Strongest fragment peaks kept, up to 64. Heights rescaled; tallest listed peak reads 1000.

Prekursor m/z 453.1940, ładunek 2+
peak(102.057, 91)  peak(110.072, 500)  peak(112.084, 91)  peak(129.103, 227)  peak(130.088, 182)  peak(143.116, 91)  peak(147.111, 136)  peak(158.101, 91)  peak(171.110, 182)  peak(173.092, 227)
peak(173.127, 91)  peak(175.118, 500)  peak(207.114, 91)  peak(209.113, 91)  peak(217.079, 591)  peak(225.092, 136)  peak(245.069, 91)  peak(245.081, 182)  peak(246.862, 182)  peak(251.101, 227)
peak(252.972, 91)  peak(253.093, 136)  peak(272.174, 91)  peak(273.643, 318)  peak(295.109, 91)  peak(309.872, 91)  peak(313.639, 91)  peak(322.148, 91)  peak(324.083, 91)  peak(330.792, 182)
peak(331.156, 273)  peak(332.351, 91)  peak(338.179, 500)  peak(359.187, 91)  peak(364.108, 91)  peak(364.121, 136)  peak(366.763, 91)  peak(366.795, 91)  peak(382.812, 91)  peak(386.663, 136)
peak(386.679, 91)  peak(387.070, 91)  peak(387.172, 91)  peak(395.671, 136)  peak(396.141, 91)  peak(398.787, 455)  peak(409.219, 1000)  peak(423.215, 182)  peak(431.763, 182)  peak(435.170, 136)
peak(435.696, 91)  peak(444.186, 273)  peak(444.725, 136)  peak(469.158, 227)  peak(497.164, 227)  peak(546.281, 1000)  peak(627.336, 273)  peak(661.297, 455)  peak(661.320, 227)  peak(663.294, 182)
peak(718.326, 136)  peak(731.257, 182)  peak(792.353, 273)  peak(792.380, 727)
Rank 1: DEDHAYR (firm, 99%)
PTMs: none
Molecular formula: C37H52N12O15
Error: +6.6 ppm
Intensity explained: 47%
Peak identities:
110.072 → H immonium
175.118 → y1
217.079 → a2
245.081 → b2
253.093 → int(DH)
273.643 → y4 2+
322.148 → y5-H2O 2+
331.156 → y5 2+
338.179 → y2
386.679 → y6-H2O 2+
395.671 → y6 2+
409.219 → y3
444.186 → parent-H2O 2+
497.164 → b4
546.281 → y4
661.297 → y5
731.257 → b6

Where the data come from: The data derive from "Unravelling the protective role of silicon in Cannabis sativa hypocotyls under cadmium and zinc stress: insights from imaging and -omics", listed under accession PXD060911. Sample species: Cannabis sativa. Sample details: material: hypocotyl; treatment: cadmium + silicon. Protease used: trypsin. Instrument used: TripleTOF 6600. Fragmentation used: CID.